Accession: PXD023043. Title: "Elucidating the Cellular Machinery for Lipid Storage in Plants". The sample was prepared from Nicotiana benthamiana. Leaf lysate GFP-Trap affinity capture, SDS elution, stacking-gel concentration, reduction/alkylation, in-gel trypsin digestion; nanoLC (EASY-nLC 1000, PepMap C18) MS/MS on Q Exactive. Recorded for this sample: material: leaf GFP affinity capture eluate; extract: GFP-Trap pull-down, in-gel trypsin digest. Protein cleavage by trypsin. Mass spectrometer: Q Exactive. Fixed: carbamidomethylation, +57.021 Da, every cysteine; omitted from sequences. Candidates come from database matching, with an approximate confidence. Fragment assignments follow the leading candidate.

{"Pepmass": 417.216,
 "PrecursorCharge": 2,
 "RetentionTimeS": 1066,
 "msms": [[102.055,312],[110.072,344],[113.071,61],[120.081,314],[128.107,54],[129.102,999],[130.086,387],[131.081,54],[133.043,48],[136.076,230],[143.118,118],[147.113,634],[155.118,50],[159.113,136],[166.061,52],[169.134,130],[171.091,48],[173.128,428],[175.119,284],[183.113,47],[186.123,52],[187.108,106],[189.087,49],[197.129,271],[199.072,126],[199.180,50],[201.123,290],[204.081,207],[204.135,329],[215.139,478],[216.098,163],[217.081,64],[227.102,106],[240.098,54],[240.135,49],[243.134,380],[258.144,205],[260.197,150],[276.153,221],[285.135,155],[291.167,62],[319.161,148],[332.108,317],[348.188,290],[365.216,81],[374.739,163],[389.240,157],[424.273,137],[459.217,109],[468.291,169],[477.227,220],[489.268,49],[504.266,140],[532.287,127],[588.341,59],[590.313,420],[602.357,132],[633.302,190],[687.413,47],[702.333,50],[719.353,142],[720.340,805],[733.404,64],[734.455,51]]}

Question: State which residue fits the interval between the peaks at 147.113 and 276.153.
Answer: The gap amounts to 129.040; the matching residue is glutamate (E) at residue mass 129.043.

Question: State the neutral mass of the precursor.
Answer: 832.417 Da, where the mass equals 2 times (m/z − 1.00728).

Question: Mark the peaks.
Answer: 147.113: y1 | 276.153: y2 | 389.240: y3 | 504.266: y4 | 633.302: y5 | 720.340: y6 | 201.123: b2 | 129.102: y1-H2O | 130.086: y1-NH3 | 258.144: y2-H2O | 702.333: y6-H2O | 183.113: b2-H2O | 173.128: a2 | 332.108: int. SED | 102.055: Imm-E

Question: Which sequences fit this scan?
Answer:
* LSEDIEK - confident

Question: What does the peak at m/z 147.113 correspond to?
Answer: At m/z 147.113 the ion is y1, which denotes the last residue (K), charge 1+.